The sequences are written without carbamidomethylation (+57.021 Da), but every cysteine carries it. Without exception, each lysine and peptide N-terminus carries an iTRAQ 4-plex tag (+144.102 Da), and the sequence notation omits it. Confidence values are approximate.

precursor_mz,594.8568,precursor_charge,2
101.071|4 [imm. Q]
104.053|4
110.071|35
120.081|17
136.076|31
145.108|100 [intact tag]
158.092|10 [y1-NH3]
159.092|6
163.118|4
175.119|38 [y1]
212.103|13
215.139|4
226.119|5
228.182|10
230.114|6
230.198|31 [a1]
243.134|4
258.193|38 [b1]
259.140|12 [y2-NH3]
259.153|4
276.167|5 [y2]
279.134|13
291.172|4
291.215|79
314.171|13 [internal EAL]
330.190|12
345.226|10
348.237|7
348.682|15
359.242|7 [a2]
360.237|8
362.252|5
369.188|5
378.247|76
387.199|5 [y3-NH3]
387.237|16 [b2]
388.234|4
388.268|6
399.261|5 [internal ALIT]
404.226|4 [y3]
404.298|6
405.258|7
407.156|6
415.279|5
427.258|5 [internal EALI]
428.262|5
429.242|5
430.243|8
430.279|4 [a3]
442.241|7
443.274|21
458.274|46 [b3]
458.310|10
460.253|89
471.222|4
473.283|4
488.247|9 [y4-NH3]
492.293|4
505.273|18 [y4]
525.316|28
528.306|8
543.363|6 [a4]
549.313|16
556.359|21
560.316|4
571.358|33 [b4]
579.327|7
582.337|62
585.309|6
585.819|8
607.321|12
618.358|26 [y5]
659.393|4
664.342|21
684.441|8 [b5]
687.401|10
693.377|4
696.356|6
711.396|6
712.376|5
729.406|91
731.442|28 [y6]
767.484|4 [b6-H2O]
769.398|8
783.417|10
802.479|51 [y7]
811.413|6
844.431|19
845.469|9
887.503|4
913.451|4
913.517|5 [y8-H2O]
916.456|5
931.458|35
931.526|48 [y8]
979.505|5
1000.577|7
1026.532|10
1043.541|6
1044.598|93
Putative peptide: LEALITQTR
Chance of being right: 99%
Other candidates: -
Modifications: only the fixed ones
Monoisotopic mass: 1187.6996 Da
Precursor error: -0.4 ppm
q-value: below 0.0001
From protein: Signal recognition particle subunit SRP68 (Srp68, Q8BMA6)
Observed mass: 1187.699 Da

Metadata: The origin of the sample is Mus musculus. Conditions of this sample: material: sperm; itraq mix: Cmtm4 knockout and wild type. Proteins were subjected to digestion with trypsin. Measurements were performed with Q Exactive as the instrument.